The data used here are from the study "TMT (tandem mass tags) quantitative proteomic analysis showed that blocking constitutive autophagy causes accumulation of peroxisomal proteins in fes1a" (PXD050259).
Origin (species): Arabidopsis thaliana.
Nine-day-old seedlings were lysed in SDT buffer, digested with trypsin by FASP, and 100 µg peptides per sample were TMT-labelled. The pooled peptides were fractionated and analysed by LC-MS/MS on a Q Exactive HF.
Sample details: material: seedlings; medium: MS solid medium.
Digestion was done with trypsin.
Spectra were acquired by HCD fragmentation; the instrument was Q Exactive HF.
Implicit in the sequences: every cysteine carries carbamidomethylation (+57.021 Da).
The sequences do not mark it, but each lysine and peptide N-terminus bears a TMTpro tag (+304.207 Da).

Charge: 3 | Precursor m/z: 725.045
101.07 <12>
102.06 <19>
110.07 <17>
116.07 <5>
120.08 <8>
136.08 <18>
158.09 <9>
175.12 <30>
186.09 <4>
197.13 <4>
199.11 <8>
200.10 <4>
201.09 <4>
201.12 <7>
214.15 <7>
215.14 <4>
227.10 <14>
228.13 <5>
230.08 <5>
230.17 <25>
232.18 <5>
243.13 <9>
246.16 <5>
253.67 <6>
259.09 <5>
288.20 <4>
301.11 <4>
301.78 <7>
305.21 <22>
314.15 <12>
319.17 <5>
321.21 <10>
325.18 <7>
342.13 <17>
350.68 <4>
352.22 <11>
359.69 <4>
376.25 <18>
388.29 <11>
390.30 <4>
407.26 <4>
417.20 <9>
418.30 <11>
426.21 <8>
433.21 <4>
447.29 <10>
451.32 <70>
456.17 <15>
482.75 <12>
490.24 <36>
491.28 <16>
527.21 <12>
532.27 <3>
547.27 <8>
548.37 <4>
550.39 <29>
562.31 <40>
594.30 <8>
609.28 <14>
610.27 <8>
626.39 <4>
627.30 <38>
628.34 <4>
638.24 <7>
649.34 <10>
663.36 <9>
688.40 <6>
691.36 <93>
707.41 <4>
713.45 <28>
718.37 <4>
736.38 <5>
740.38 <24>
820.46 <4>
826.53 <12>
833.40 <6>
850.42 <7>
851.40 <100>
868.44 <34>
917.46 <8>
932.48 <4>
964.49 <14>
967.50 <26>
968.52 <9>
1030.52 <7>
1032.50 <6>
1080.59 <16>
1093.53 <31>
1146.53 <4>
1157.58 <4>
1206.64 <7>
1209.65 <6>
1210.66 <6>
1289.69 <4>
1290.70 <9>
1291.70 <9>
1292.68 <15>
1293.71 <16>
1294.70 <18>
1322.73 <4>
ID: AADSSDLELVQLHGNGSR 0.99
Elemental formula: C84[13C]7H150N26[15N]2O33 | Intensity explained: 45% | Backbone bonds with an ion: 16 of 17 | Measured neutral mass: 2172.113 Da | Residues whose order the peaks leave open: G16-S17
Ions assigned: b6 at 851.40; b3 at 562.31; y6 at 627.30; y5 at 490.24; y8 at 868.44; b8 at 1093.53; y1 at 175.12; y9 at 967.50; y7 at 740.38; tag ion at 305.21; imm E at 102.06; b1 at 376.25; imm H at 110.07; y10 at 1080.59; b7 at 964.49; y6-18 at 609.28; y6(2+) at 314.15; imm Q at 101.07; b4 at 649.34; b2 at 447.29; LE internal at 243.13; y1-17 at 158.09; y8-17(2+) at 426.21; y6-17 at 610.27; y8-18 at 850.42; VQ internal at 228.13; y3 at 319.17; b5 at 736.38; LE-28 internal at 215.14; b5-18 at 718.37; y4 at 433.21